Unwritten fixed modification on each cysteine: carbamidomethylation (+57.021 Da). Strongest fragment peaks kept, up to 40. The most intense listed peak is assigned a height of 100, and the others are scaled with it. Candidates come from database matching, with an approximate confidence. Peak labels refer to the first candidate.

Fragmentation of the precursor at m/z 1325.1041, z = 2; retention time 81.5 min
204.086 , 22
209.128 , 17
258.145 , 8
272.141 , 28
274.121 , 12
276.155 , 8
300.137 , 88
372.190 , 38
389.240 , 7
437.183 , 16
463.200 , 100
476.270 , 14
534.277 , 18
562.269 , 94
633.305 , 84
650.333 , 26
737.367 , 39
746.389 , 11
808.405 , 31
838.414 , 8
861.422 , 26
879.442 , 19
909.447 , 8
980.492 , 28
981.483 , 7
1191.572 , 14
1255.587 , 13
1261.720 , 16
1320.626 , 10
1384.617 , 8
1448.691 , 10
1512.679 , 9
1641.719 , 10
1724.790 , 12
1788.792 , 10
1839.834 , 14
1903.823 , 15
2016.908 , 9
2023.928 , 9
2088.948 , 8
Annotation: 276.155 y2 +EK, 389.240 y3 +L, 476.270 y4 +S, 650.333 y6 +SS, 737.367 y7 +S, 808.405 y8 +A, 879.442 y9 +A, 980.492 y10 +T, 1255.587 y12 +M[Oxidation]Q, 1384.617 y13 +E, 1512.679 y14 +Q, 1641.719 y15 +E, 1788.792 y16 +F, 1903.823 y17 +D, 2016.908 y18 +L, 300.137 b2 +[Delta:H(2)C(2)]-LC, 463.200 b3 +Y, 562.269 b4 +V, 633.305 b5 +A, 746.389 b6 +L, 861.422 b7 +D, 258.145 y2-H2O, 1320.626 y13-CH4SO, 1448.691 y14-CH4SO, 1724.790 y16-CH4SO, 2023.928 y19-CH4SO, 272.141 a2, 534.277 a4, 372.190 int(QTAA)
Putative peptide: [Delta:H(2)C(2)]-LCYVALDFEQEM[Oxidation]QTAASSSSLEK (confidence 90%)
Precursor error: -1.9 ppm
Share of listed intensity explained: 85%
Bond coverage: 18 of 22
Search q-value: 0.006
Order not shown by the fragments: L1-C2, M12-Q13, E22-K23

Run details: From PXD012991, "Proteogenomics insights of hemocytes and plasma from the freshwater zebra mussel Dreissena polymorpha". Sampled organism(s): Dreissena polymorpha. Proteins run briefly into SDS-PAGE, excised as a single band, trypsin digested; peptides analysed by LC-MS/MS on a Q Exactive HF. The protease used was trypsin.